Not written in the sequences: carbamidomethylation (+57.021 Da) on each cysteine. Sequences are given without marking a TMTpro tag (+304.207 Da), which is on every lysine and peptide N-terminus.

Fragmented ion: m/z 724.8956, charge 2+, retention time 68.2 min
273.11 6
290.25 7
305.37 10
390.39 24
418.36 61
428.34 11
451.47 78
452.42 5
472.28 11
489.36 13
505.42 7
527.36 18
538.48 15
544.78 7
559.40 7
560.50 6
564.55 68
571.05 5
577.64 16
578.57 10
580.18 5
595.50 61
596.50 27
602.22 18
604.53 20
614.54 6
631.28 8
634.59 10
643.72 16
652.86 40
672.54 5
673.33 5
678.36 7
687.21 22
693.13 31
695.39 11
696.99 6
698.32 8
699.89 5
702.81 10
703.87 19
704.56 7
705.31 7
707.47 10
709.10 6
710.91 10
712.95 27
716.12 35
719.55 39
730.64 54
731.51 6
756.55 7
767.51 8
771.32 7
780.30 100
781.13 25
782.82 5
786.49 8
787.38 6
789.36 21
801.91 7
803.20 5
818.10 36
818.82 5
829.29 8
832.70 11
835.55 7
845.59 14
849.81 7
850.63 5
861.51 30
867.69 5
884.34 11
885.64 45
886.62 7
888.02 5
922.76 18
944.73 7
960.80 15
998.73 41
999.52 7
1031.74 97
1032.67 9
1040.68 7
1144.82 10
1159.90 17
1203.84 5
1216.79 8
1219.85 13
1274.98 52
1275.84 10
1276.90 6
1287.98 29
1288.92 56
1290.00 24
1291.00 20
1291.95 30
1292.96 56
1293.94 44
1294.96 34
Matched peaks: {"y2": 290.25, "y5": 489.36, "y7": 730.64, "y8": 845.59, "b2": 604.53, "b3": 719.55, "b4": 832.70, "b5": 960.80, "b8": 1159.90, "b9": 1274.98, "y5-NH3": 472.28, "a1": 390.39, "y4 or b1": 418.36, "y9 or b6": 1031.74, "parent-H2O++": 716.12, "y7 iso1": 731.51, "b9 iso1": 1275.84}
Possible sequences:
- IWDLQAGADR (99%)
Modified residues: only the fixed ones | Share of listed intensity explained: 25% | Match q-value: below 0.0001 | Source protein: Coronin-7 (CORO7, P57737) | Protein positions: 621-630 | Organism: Homo sapiens

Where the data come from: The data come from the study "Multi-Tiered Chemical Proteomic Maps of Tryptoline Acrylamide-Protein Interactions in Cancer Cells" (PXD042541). Sample origin: Homo sapiens. The study maps protein targets of stereochemically defined, alkyne-tagged tryptoline acrylamide electrophiles (stereoprobes) in human cancer cells. It combines protein-directed and cysteine-directed activity-based protein profiling of compound-treated cells. Each run appears to combine several compound treatments in one multiplexed sample. The sample: strain: Ramos; material: cells. Protease used: trypsin. Tandem mass spectra were obtained by CID. The fragment scans are low resolution (about ±0.5 m/z).